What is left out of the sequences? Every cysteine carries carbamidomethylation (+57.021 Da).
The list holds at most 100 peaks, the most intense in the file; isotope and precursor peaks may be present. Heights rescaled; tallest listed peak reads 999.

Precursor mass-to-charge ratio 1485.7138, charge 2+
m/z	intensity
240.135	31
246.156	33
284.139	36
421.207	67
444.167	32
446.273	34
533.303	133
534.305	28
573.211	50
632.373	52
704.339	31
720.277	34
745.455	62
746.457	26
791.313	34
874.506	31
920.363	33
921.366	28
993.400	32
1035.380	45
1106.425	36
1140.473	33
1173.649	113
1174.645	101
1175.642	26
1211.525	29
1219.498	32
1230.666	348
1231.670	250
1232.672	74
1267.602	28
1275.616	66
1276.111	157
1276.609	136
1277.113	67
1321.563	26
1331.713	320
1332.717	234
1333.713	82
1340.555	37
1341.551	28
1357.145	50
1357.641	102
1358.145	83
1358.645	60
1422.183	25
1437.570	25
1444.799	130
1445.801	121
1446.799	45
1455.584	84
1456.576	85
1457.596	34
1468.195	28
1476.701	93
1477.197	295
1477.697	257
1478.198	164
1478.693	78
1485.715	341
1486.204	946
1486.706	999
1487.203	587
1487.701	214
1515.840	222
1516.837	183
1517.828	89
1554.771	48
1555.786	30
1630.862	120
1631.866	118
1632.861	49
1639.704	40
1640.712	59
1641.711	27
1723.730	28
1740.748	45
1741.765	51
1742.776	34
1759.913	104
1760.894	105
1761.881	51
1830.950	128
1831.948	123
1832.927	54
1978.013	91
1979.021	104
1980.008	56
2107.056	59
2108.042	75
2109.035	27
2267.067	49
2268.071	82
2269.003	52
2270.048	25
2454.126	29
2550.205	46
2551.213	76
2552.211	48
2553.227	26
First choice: EKYPWCEFAEDALTGPTTELVSSLAR (prob. 0.99)
Modified residues: only the fixed ones
Molecular formula: C132H200N32O44S
Calculated monoisotopic mass: 2969.4117 Da
Precursor error: +0.5 ppm
Backbone bonds with an ion: 19 of 25
Measured neutral mass: 2969.413 Da
Order taken from the database: E1-K2, P4-W5, P16-T18, S23-L24, A25-R26
Identified fragments: 246.156 -> y2 | 446.273 -> y4 | 533.303 -> y5 | 632.373 -> y6 | 745.455 -> y7 | 874.506 -> y8 | 1173.649 -> y11 | 1230.666 -> y12 | 1331.713 -> y13 | 1444.799 -> y14 | 1515.840 -> y15 | 1630.862 -> y16 | 1759.913 -> y17 | 1830.950 -> y18 | 1978.013 -> y19 | 2107.056 -> y20 | 2267.067 -> y21 | 2550.205 -> y23 | 1275.616 -> y23^2 | 1357.145 -> y24^2 | 421.207 -> b3 | 704.339 -> b5 | 993.400 -> b7 | 1140.473 -> b8 | 1211.525 -> b9 | 1340.555 -> b10 | 1455.584 -> b11 | 1639.704 -> b13 | 1740.748 -> b14 | 240.135 -> b2-H2O | 1437.570 -> b11-H2O | 1723.730 -> b14-NH3 | 1476.701 -> precursor-H2O^2 | 1477.197 -> precursor-NH3^2 | 1485.715 -> precursor^2 | 284.139 -> internal PW | 444.167 -> internal PWC | 573.211 -> internal PWCE | 720.277 -> internal PWCEF | 791.313 -> internal PWCEFA | 534.305 -> y5 isotope | 746.457 -> y7 isotope | 1174.645 -> y11 isotope | 1175.642 -> y11 2nd isotope | 1231.670 -> y12 isotope | 1232.672 -> y12 2nd isotope | 1276.111 -> y23^2 isotope | 1276.609 -> y23^2 2nd isotope | 1277.113 -> y23^2 3rd isotope | 1332.717 -> y13 isotope | 1333.713 -> y13 2nd isotope | 1341.551 -> b10 isotope | 1357.641 -> y24^2 isotope | 1358.145 -> y24^2 2nd isotope | 1358.645 -> y24^2 3rd isotope | 1445.801 -> y14 isotope | 1446.799 -> y14 2nd isotope | 1456.576 -> b11 isotope | 1477.697 -> precursor-NH3^2 isotope | 1478.198 -> precursor-NH3^2 2nd isotope | 1478.693 -> precursor-NH3^2 3rd isotope | 1486.204 -> precursor^2 isotope | 1486.706 -> precursor^2 2nd isotope | 1487.203 -> precursor^2 3rd isotope | 1516.837 -> y15 isotope | 1517.828 -> y15 2nd isotope | 1631.866 -> y16 isotope | 1632.861 -> y16 2nd isotope | 1640.712 -> b13 isotope | 1641.711 -> b13 2nd isotope | 1741.765 -> b14 isotope | 1742.776 -> b14 2nd isotope | 1831.948 -> y18 isotope | 1979.021 -> y19 isotope | 1980.008 -> y19 2nd isotope | 2268.071 -> y21 isotope | 2551.213 -> y23 isotope | 2552.211 -> y23 2nd isotope | 2553.227 -> y23 3rd isotope

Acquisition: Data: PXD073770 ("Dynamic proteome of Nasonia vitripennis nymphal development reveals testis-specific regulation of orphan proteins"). Sample organism: Nasonia vitripennis. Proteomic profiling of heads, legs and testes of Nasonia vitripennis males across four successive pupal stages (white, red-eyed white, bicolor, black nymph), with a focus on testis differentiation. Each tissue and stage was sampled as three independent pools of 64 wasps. The digest was prepared with trypsin. Recorded on Q Exactive HF.